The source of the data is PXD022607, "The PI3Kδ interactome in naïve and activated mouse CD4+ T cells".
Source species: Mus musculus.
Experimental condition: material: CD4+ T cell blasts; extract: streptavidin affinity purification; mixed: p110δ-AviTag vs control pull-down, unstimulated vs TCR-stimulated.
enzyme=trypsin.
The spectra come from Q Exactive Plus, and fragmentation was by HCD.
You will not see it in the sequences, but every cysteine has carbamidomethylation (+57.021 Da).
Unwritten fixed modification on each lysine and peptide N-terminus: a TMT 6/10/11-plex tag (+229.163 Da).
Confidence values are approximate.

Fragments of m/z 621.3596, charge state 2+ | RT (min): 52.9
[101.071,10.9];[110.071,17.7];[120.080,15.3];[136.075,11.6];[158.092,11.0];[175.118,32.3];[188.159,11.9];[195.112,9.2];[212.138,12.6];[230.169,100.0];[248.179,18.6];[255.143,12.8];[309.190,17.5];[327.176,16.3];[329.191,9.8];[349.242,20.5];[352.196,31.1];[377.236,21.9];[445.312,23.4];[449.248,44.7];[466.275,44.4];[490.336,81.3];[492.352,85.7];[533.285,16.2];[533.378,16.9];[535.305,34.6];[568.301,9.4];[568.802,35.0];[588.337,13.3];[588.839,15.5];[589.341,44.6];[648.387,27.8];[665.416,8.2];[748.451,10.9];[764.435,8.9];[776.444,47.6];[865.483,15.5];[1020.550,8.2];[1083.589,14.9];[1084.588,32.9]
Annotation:
y1: 175.118
y4: 466.275
y7: 764.435
y8: 865.483
b1: 377.236
b3: 535.305
b4: 648.387
b5: 776.444
y1-NH3: 158.092
y2-NH3: 255.143
y3-NH3: 352.196
y4-NH3: 449.248
a1: 349.242
a5: 748.451
imm Q: 101.071
imm F: 120.080
intact tag: 230.169
Putative peptide: FTGLQPPPR
Estimated probability: 0.99
Molecular formula: C55[13C]4H93N14[15N]O14; Monoisotopic mass: 1240.7131 Da; Precursor mass error: -6.8 ppm; Matched intensity: 48%; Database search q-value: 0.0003; Protein match: [F-actin]-monooxygenase MICAL1 (Mical1, Q8VDP3); Residues: 181-189; Precursor neutral mass: 1240.705 Da; Order not fixed by the main ion series: none